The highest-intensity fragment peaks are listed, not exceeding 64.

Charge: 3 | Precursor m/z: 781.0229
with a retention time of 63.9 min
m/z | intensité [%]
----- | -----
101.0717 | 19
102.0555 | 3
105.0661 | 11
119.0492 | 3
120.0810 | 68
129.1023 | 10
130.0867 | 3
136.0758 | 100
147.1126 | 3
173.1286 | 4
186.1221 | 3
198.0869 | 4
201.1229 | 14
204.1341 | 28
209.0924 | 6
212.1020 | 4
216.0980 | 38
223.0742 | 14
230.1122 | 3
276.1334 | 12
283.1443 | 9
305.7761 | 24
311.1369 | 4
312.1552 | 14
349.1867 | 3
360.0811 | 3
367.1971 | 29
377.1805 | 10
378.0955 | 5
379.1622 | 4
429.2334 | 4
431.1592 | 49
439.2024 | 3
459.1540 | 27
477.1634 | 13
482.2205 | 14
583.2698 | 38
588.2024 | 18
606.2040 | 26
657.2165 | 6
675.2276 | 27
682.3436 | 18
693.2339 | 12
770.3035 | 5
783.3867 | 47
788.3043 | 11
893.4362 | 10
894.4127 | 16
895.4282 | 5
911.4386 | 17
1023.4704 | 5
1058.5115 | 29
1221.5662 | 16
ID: EPC(triox)VESLVSQYFQTVTDYGK
Reliability: high
Modified residues: trioxidation on C3
Explained intensity: 84%
Source protein: Apolipoprotein A-II (APOA2, P02652)
Position in protein: 27-46
Protein's organism: Homo sapiens
Neutral mass: 2340.047 Da
Order not fixed by the main ion series: E1-C3, L7-Q10
Labelled peaks: 147.1126 y1+; 204.1341 y2+; 367.1971 y3+; 482.2205 y4+; 583.2698 y5+; 682.3436 y6+; 783.3867 y7+; 911.4386 y8+; 1058.5115 y9+; 1221.5662 y10+; 378.0955 b3+; 477.1634 b4+; 606.2040 b5+; 693.2339 b6+; 129.1023 y1-H2O+; 130.0867 y1-NH3+; 186.1221 y2-H2O+; 349.1867 y3-H2O+; 893.4362 y8-H2O+; 894.4127 y8-NH3+; 209.0924 b2-H2O+; 360.0811 b3-H2O+; 459.1540 b4-H2O+; 588.2024 b5-H2O+; 675.2276 b6-H2O+; 788.3043 b7-H2O+; 102.0555 a1+; 173.1286 internal-SL-CO; 198.0869 internal-SQ-H2O; 201.1229 internal-SL; 212.1020 internal-QT-H2O; 216.0980 internal-SQ; 230.1122 internal-QT; 276.1334 internal-FQ; 283.1443 internal-YF-CO; 311.1369 internal-YF; 377.1805 internal-FQT; 379.1622 internal-SQY; 429.2334 internal-VESL; 101.0717 immonium Q; 120.0810 immonium F; 136.0758 immonium Y

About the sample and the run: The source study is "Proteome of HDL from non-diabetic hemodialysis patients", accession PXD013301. The analysed material came from Homo sapiens. Experimental condition: material: HDL from plasma; clinical group: healthy control (potential kidney donor). Protease: trypsin. The experiment used Q Exactive as its mass spectrometer.